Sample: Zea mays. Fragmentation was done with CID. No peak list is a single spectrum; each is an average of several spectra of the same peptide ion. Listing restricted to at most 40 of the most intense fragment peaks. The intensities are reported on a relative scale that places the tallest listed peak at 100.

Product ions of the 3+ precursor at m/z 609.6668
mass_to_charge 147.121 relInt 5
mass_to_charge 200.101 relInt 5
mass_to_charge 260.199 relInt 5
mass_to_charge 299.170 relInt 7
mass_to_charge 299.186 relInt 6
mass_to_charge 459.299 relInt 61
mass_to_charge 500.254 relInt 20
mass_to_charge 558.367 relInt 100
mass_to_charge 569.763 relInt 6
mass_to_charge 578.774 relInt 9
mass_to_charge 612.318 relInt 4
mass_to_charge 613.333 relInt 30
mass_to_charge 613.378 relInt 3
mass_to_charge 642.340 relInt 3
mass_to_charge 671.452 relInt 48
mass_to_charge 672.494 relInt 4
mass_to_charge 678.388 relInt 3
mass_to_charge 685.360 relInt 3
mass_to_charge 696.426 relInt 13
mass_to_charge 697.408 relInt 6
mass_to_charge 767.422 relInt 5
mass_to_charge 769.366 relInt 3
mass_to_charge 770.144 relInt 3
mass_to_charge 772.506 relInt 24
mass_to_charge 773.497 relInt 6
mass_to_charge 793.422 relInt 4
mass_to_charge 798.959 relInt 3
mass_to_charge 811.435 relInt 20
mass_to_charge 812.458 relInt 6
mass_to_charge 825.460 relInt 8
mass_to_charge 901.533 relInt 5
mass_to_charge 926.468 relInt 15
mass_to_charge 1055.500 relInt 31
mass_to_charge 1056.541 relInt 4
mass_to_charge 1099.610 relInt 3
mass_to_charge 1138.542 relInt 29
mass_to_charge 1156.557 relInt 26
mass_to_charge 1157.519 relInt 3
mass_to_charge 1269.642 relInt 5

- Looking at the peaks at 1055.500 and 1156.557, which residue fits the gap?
  For a gap of 101.057, the match is threonine (T), with residue mass 101.048.

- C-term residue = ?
  It is lysine (K).

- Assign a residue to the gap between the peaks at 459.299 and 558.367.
  Taking the difference yields 99.068, in agreement with valine (V), residue mass 99.068.

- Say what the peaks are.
  260.199: y2, 459.299: y4, 558.367: y5, 671.452: y6, 772.506: y7, 901.533: y8, 798.959: y14^2, 500.254: b4, 613.333: b5, 811.435: b7, 926.468: b8, 1055.500: b9, 1156.557: b10, 578.774: b10^2, 1269.642: b11, 1099.610: y10-18, 793.422: b7-18, 1138.542: b10-18, 200.101: internal-AQ, 299.170: internal-VAQ, 773.497: y7 13C

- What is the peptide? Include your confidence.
  DDLRLPTDETLVAQIK
Probability: 0.99
Alternative assignments: none close

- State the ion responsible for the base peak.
  The identity of the m/z 558.367 peak is y5: the last 5 residues (VAQIK), charge 1+.

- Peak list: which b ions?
  b4, b5, b7, b8, b9, b10 and b11.

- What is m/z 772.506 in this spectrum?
  The signal at m/z 772.506 corresponds to y7, namely the last 7 residues (TLVAQIK), charge 1+.